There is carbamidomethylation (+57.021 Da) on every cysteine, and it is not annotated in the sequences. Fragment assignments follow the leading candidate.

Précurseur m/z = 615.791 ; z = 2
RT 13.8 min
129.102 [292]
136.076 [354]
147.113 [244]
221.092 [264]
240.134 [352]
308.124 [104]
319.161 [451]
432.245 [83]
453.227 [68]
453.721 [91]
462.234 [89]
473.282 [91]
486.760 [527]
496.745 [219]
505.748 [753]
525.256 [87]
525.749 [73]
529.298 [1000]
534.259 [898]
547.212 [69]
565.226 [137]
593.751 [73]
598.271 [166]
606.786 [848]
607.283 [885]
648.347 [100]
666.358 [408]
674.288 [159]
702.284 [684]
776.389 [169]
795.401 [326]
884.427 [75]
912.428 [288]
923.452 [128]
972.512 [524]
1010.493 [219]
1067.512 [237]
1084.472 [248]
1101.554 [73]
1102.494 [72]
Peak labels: 147.113 [y1 +K]; 319.161 [y3 +GD]; 432.245 [y4 +I]; 529.298 [y5 +P]; 666.358 [y6 +H]; 795.401 [y7 +E]; 923.452 [y8 +Q]; 462.234 [y8 2+]; 1010.493 [y9 +S]; 505.748 [y9 2+]; 1067.512 [y10 +G]; 534.259 [y10 2+]; 221.092 [b2 +YG]; 308.124 [b3 +S]; 565.226 [b5 +QE]; 702.284 [b6 +H]; 912.428 [b8 +PI]; 1084.472 [b10 +GD]; 129.102 [y1-H2O]; 648.347 [y6-H2O]; 453.227 [y8-H2O 2+]; 453.721 [y8-NH3 2+]; 496.745 [y9-H2O 2+]; 525.256 [y10-H2O 2+]; 525.749 [y10-NH3 2+]; 547.212 [b5-H2O]; 674.288 [a6]; 884.427 [a8]; 606.786 [prec-H2O 2+]; 607.283 [prec-NH3 2+]; 136.076 [immonium Y]
Best candidate: YGSQEHPIGDK
Conf.: very high
Modifications: none
Explained intensity: 83%
Bond coverage: 9 of 10
Neutral mass: 1229.567 Da

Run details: Experimental condition: run type: standard. Method used for fragmentation: HCD. The peptides are synthetic standards.